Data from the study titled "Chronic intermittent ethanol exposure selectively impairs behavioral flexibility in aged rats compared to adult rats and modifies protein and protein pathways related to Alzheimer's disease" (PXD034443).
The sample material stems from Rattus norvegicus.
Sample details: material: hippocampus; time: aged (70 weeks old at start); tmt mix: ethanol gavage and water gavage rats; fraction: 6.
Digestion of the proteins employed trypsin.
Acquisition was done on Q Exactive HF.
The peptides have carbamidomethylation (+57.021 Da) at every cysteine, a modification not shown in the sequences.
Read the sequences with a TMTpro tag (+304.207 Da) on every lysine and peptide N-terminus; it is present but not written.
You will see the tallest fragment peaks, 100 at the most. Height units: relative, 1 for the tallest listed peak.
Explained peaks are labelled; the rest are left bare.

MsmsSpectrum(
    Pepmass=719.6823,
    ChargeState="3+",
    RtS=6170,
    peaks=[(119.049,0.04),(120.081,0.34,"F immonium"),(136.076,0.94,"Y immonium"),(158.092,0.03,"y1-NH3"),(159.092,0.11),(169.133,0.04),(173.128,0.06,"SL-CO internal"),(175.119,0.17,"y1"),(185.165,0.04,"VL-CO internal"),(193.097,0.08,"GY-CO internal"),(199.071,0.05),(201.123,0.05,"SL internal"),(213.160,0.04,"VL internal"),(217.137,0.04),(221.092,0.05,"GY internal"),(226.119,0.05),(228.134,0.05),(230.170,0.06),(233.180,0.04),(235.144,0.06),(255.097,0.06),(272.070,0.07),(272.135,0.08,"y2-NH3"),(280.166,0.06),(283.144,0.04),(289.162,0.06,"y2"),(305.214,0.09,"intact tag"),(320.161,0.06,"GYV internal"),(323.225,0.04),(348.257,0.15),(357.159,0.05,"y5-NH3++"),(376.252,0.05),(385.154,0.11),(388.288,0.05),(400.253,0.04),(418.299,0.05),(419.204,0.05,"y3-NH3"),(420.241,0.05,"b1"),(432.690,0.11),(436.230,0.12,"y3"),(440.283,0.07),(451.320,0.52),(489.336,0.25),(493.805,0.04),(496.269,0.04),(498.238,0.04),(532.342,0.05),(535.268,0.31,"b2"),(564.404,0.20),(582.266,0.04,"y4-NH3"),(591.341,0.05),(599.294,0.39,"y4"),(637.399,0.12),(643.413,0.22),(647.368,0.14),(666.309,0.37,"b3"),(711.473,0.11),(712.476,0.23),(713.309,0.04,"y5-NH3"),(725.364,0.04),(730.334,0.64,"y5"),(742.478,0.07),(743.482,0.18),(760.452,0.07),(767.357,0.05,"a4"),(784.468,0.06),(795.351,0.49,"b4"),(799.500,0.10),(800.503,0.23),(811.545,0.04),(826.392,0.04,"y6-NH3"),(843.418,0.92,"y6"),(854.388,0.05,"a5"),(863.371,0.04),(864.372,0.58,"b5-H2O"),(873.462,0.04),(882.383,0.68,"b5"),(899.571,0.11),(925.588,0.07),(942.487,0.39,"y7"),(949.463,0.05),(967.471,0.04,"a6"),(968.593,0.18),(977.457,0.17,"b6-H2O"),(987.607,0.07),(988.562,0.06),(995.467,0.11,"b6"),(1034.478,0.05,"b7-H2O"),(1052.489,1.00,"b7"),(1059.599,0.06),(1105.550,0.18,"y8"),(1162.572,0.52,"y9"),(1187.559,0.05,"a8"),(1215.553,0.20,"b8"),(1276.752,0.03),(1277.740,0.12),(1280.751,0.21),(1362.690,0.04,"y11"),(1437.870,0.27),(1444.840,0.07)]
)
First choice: DDMESLGYVLMYFNR
ID confidence: 0.99
Alternative assignments: none
Molecular formula: C90[13C]7H146N20[15N]2O29S2 | Calculated monoisotopic mass: 2156.0243 Da | Precursor error: +0.4 ppm | Cleavages seen: 14 of 14 | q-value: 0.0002 | Source protein: Casein kinase I isoform alpha (Csnk1a1, P97633) | Protein positions: 202-216 | Taxon: Rattus norvegicus | Measured neutral mass: 2156.025 Da | Stretches of unproven order: none